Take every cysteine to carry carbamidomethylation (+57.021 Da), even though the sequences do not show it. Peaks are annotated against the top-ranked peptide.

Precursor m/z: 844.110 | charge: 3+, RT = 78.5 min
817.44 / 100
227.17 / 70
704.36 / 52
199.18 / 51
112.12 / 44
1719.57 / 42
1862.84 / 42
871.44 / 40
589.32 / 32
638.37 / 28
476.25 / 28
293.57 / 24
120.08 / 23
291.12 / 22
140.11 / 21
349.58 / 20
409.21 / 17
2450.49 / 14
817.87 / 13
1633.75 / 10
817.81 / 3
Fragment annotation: 476.25 is y4, 589.32 is y5, 704.36 is y6, 817.44 is y7, 227.17 is b2, 871.44 is b8, 199.18 is a2
Interpretation: ILIDETGELLADTDTIIDLSQNK, 90%
Explained intensity: 53%
Precursor neutral mass: 2529.308 Da
Order taken from the database: I3-E8, L9-I16, S20-K23

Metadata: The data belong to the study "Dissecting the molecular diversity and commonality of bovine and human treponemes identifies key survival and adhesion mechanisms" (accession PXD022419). Sample details: organism: Treponema pedis; material: cell pellet. Protease used: trypsin. Data acquired on Q Exactive.